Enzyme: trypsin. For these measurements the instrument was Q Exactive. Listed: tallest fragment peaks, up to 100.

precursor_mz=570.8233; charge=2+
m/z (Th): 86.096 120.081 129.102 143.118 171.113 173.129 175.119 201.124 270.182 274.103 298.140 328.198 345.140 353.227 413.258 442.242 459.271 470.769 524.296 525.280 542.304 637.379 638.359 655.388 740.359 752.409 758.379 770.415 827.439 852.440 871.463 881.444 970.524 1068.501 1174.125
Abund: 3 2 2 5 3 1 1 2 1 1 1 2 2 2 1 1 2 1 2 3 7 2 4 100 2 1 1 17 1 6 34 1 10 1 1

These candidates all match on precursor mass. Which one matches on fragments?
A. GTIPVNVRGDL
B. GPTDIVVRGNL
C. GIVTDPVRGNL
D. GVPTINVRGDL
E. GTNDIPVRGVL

C fits best. Matched fragment ions of the b and y series: 1 for A, 2 for B, 8 for C, 1 for D and 1 for E.

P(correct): 0.99
Interpreted peaks:
| m/z | ion |
|---|---|
| 459.27 | y4 |
| 655.39 | y6 |
| 328.20 | y6++ |
| 770.42 | y7 |
| 871.46 | y8 |
| 970.52 | y9 |
| 171.11 | b2 |
| 270.18 | b3 |
| 442.24 | y4-NH3 |
| 638.36 | y6-NH3 |
| 752.41 | y7-H2O |
| 143.12 | a2 |
| 173.13 | VT-CO internal |
| 201.12 | VT internal |
| 353.23 | PVR internal |
| 524.30 | PVRGN internal |
| 86.10 | Imm-L/I |